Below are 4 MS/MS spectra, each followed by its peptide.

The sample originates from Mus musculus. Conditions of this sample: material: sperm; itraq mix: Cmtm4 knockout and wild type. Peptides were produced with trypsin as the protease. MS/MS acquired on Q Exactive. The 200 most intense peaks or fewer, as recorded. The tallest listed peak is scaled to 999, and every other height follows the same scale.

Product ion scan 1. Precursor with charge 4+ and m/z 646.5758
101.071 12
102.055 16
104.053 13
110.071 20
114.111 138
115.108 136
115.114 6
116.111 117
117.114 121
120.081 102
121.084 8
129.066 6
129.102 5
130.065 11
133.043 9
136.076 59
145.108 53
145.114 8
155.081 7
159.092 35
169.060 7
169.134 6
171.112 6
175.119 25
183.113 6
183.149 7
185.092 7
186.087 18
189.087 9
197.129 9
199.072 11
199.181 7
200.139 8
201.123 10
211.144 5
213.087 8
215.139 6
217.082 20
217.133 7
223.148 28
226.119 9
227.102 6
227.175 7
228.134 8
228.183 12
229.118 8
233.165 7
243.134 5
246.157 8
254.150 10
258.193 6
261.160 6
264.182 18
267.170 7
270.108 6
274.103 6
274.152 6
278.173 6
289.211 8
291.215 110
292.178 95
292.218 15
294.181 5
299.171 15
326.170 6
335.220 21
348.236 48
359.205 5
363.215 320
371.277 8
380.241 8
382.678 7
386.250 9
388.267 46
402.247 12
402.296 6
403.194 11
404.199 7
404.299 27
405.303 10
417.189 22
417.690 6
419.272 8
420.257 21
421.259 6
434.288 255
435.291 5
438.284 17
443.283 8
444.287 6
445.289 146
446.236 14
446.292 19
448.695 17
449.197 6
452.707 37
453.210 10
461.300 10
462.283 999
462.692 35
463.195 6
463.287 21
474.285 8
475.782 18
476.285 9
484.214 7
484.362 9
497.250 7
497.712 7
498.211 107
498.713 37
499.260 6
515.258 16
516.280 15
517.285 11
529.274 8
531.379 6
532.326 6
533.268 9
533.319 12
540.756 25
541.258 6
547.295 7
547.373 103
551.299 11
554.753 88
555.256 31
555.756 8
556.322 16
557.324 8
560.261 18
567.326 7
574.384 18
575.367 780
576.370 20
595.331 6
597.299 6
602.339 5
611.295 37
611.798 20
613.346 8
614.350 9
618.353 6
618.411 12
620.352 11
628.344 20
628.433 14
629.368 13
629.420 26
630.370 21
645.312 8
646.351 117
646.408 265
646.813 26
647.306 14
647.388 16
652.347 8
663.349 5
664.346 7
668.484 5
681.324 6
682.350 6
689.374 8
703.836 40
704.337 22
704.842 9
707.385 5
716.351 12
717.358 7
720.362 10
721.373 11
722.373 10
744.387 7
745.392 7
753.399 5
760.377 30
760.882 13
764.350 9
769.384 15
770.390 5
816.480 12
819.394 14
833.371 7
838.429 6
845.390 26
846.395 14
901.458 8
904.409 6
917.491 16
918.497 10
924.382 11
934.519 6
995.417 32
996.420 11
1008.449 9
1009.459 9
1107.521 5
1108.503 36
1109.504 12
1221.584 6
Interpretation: [+144.1021]-YHDFGC[+57.0215]ALLANLFASEGQPGK[+144.1021]
Assignment confidence: almost certain
Alternatives: -
Elemental formula: C111[13C]6H175N29[15N]2O33S
Labelled peaks: {"291.215": "y1", "348.236": "y2", "445.289": "y3", "223.148": "y3 2+", "630.370": "y5", "560.261": "b3", "764.350": "b5", "382.678": "b5 2+", "924.382": "b6", "462.692": "b6 2+", "995.417": "b7", "498.211": "b7 2+", "1108.503": "b8", "554.753": "b8 2+", "1221.584": "b9", "611.295": "b9 2+", "703.836": "b11 2+", "760.377": "b12 2+", "556.322": "y4-NH3", "613.346": "y5-NH3", "274.103": "int SEG", "299.171": "int LAN", "101.071": "imm. Q", "102.055": "imm. E", "110.071": "imm. H", "120.081": "imm. F", "133.043": "imm. C(cam)", "136.076": "imm. Y", "145.108": "intact tag", "114.111": "reporter ion", "115.108": "reporter ion", "115.114": "reporter ion", "116.111": "reporter ion", "117.114": "reporter ion", "121.084": "imm. F isotope", "292.218": "y1 isotope", "446.292": "y3 isotope", "463.195": "b6 2+ isotope", "498.713": "b7 2+ isotope", "555.256": "b8 2+ isotope", "555.756": "b8 2+ 2nd isotope", "557.324": "y4-NH3 isotope", "611.798": "b9 2+ isotope", "704.337": "b11 2+ isotope", "704.842": "b11 2+ 2nd isotope", "760.882": "b12 2+ isotope", "996.420": "b7 isotope", "1109.504": "b8 isotope"}

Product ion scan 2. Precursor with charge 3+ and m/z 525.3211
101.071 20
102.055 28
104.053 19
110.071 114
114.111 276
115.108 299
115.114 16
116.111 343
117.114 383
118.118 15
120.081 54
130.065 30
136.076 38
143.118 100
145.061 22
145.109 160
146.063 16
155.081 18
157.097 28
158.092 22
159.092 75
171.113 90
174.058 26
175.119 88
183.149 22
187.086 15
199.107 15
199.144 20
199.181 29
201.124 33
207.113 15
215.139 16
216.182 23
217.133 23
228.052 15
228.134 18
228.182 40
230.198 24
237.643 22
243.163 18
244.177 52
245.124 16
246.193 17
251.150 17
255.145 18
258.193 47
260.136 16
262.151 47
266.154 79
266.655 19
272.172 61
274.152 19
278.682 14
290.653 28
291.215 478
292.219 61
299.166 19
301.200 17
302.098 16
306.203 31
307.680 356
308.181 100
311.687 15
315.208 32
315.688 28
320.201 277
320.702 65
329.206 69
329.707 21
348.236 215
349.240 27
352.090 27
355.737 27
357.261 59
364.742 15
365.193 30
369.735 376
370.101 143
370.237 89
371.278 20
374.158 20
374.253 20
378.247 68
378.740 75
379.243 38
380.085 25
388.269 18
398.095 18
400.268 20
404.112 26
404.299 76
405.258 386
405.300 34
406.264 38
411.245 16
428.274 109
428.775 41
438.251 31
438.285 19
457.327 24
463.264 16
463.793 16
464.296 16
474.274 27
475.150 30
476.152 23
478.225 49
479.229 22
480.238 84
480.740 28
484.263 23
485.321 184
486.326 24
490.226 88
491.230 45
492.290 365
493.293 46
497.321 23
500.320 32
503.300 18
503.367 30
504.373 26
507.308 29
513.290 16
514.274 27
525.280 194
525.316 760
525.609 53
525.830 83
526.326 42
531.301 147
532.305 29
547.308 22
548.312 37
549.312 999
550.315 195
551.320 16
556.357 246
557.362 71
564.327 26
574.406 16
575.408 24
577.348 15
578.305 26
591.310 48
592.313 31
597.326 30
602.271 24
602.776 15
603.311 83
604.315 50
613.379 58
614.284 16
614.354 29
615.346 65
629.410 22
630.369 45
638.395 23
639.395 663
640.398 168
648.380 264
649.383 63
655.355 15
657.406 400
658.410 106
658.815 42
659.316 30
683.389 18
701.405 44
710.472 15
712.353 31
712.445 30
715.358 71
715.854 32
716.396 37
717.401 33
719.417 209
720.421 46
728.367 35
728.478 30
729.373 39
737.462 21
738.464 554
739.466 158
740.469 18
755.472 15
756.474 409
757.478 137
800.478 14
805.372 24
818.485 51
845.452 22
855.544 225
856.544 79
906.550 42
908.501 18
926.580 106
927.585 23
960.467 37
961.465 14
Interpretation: [+144.1021]-VLQATVVAVGSGGK[+144.1021]
Assignment confidence: almost certain
Alternatives: -
Elemental formula: C64[13C]6H124N18[15N]2O20
Labelled peaks: {"291.215": "y1", "348.236": "y2", "405.258": "y3", "492.290": "y4", "549.312": "y5", "648.380": "y6", "719.417": "y7", "818.485": "y8", "244.177": "b1", "357.261": "b2", "485.321": "b3", "556.357": "b4", "657.406": "b5", "756.474": "b6", "855.544": "b7", "926.580": "b8", "237.643": "y4-H2O 2+", "531.301": "y5-H2O", "266.154": "y5-H2O 2+", "630.369": "y6-H2O", "315.688": "y6-H2O 2+", "701.405": "y7-H2O", "800.478": "y8-H2O", "639.395": "b5-H2O", "738.464": "b6-H2O", "216.182": "a1", "457.327": "a3", "629.410": "a5", "728.478": "a6", "143.118": "int VA-CO", "145.061": "int GS", "157.097": "int VG", "171.113": "int VA", "199.144": "int VV", "201.124": "int TV", "228.134": "int AVG", "101.071": "imm. Q", "145.109": "intact tag", "114.111": "reporter ion", "115.108": "reporter ion", "115.114": "reporter ion", "116.111": "reporter ion", "117.114": "reporter ion", "118.118": "reporter ion isotope", "266.655": "y5-H2O 2+ isotope", "292.219": "y1 isotope", "349.240": "y2 isotope", "406.264": "y3 isotope", "486.326": "b3 isotope", "493.293": "y4 isotope", "532.305": "y5-H2O isotope", "550.315": "y5 isotope", "551.320": "y5 2nd isotope", "557.362": "b4 isotope", "640.398": "b5-H2O isotope", "649.383": "y6 isotope", "658.410": "b5 isotope", "720.421": "y7 isotope", "739.466": "b6-H2O isotope", "740.469": "b6-H2O 2nd isotope", "757.478": "b6 isotope", "856.544": "b7 isotope", "927.585": "b8 isotope"}

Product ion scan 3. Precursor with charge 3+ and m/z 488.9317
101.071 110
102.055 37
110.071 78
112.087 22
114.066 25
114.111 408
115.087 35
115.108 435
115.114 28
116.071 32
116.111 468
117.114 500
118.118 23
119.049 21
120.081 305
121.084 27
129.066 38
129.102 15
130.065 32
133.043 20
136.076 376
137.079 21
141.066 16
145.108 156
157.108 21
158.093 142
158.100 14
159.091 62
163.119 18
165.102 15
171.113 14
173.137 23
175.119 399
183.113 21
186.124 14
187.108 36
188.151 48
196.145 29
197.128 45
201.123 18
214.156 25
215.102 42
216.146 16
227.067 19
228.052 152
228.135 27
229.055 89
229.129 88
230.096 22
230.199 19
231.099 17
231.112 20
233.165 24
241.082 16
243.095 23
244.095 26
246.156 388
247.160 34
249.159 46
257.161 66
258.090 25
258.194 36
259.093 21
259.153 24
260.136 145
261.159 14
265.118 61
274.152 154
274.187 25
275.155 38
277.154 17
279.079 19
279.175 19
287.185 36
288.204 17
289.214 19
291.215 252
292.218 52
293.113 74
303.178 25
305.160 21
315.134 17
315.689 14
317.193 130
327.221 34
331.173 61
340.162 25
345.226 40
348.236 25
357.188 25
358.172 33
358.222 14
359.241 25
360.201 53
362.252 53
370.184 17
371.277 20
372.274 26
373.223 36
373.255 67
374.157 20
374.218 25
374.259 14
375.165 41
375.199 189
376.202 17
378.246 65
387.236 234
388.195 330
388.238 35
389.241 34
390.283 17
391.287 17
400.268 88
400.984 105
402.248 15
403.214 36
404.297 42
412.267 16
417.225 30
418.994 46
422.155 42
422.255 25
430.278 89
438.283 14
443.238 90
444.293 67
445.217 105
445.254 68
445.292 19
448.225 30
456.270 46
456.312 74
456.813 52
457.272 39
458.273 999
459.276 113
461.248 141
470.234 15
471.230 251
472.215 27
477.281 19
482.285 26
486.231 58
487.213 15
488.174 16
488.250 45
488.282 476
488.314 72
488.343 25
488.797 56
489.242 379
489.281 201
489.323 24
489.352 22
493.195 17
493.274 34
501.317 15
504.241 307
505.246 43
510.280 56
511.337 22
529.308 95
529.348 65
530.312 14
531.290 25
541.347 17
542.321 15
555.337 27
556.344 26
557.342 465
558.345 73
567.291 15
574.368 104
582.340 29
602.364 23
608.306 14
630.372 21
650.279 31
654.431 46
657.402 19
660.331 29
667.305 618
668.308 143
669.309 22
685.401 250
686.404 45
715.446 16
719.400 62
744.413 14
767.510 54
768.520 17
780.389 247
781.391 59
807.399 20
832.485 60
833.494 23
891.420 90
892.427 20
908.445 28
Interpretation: [+144.1021]-ELAVQIYEEAR
Assignment confidence: almost certain
Alternatives: -
Elemental formula: C62[13C]3H105N16[15N]O21
Labelled peaks: {"175.119": "y1", "246.156": "y2", "375.199": "y3", "504.241": "y4", "667.305": "y5", "780.389": "y6", "908.445": "y7", "274.152": "b1", "387.236": "b2", "458.273": "b3", "557.342": "b4", "685.401": "b5", "157.108": "y1-H2O", "158.093": "y1-NH3", "229.129": "y2-NH3", "357.188": "y3-H2O", "358.172": "y3-NH3", "486.231": "y4-H2O", "487.213": "y4-NH3", "650.279": "y5-NH3", "891.420": "y7-NH3", "359.241": "a2", "430.278": "a3", "529.348": "a4", "657.402": "a5", "171.113": "int AV", "228.135": "int VQ", "231.099": "int EE-CO", "241.082": "int EE-H2O", "249.159": "int IY-CO", "259.093": "int EE", "265.118": "int YE-CO", "277.154": "int IY", "293.113": "int YE", "422.155": "int YEE", "493.195": "int YEEA", "101.071": "imm. Q", "102.055": "imm. E", "112.087": "imm. R-NH3", "136.076": "imm. Y", "145.108": "intact tag", "114.111": "reporter ion", "115.108": "reporter ion", "115.114": "reporter ion", "116.111": "reporter ion", "117.114": "reporter ion", "118.118": "reporter ion isotope", "137.079": "imm. Y isotope", "247.160": "y2 isotope", "275.155": "b1 isotope", "376.202": "y3 isotope", "388.238": "b2 isotope", "459.276": "b3 isotope", "505.246": "y4 isotope", "558.345": "b4 isotope", "668.308": "y5 isotope", "669.309": "y5 2nd isotope", "686.404": "b5 isotope", "781.391": "y6 isotope", "892.427": "y7-NH3 isotope"}

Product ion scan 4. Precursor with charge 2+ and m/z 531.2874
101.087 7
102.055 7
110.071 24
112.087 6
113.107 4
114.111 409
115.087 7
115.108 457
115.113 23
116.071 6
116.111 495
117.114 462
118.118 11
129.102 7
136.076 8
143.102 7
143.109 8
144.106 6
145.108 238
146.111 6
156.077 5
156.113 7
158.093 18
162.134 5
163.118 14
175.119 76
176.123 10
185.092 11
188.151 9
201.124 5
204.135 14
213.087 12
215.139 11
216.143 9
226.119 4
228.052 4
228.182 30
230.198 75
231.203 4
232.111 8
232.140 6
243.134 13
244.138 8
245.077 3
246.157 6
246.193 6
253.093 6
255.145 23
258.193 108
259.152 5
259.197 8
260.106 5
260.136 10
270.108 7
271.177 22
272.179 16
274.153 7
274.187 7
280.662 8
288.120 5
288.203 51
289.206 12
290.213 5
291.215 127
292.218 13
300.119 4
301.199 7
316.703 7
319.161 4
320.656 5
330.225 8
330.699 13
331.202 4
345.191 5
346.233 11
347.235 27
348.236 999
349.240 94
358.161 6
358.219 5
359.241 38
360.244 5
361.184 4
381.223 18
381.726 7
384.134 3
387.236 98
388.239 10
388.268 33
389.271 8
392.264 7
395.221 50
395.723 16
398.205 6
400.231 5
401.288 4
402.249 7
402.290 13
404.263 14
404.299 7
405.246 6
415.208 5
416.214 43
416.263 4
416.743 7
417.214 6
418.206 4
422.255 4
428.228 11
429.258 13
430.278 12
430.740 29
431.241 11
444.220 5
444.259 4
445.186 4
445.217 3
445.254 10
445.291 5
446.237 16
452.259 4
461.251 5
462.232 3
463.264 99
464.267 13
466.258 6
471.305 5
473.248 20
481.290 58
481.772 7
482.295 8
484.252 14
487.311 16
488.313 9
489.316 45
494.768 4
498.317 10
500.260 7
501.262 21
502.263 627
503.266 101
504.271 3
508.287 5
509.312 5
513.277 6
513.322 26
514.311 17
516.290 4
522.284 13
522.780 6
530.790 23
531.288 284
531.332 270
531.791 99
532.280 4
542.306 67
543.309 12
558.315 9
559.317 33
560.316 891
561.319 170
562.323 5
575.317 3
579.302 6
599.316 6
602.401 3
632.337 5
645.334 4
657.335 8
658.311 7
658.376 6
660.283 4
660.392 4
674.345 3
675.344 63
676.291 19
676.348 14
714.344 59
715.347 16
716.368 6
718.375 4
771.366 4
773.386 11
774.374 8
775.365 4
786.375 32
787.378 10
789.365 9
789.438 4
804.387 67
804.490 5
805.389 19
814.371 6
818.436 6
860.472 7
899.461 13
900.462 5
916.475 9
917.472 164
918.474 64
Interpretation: [+144.1021]-LEDPDGK[+144.1021]
Assignment confidence: almost certain
Alternatives: -
Elemental formula: C40[13C]6H76N10[15N]2O16 | Protein match: Transmembrane emp24 domain-containing protein 7 (Tmed7, D3YZZ5) | Location: 77-83 | Taxon: Mus musculus
Labelled peaks: {"291.215": "y1", "348.236": "y2", "463.264": "y3", "560.316": "y4", "280.662": "y4 2+", "675.344": "y5", "804.387": "y6", "258.193": "b1", "387.236": "b2", "502.263": "b3", "599.316": "b4", "714.344": "b5", "771.366": "b6", "274.187": "y1-NH3", "330.225": "y2-H2O", "445.254": "y3-H2O", "446.237": "y3-NH3", "542.306": "y4-H2O", "657.335": "y5-H2O", "658.311": "y5-NH3", "786.375": "y6-H2O", "484.252": "b3-H2O", "230.198": "a1", "359.241": "a2", "522.284": "precursor-H2O 2+", "531.288": "precursor 2+", "185.092": "int DP-CO", "213.087": "int DP", "245.077": "int ED", "270.108": "int PDG", "102.055": "imm. E", "145.108": "intact tag", "114.111": "reporter ion", "115.108": "reporter ion", "115.113": "reporter ion", "116.111": "reporter ion", "117.114": "reporter ion", "118.118": "reporter ion isotope", "146.111": "intact tag isotope", "231.203": "a1 isotope", "259.197": "b1 isotope", "292.218": "y1 isotope", "349.240": "y2 isotope", "360.244": "a2 isotope", "388.239": "b2 isotope", "464.267": "y3 isotope", "503.266": "b3 isotope", "504.271": "b3 2nd isotope", "531.791": "precursor 2+ isotope", "543.309": "y4-H2O isotope", "561.319": "y4 isotope", "562.323": "y4 2nd isotope", "676.348": "y5 isotope", "715.347": "b5 isotope", "787.378": "y6-H2O isotope", "805.389": "y6 isotope"}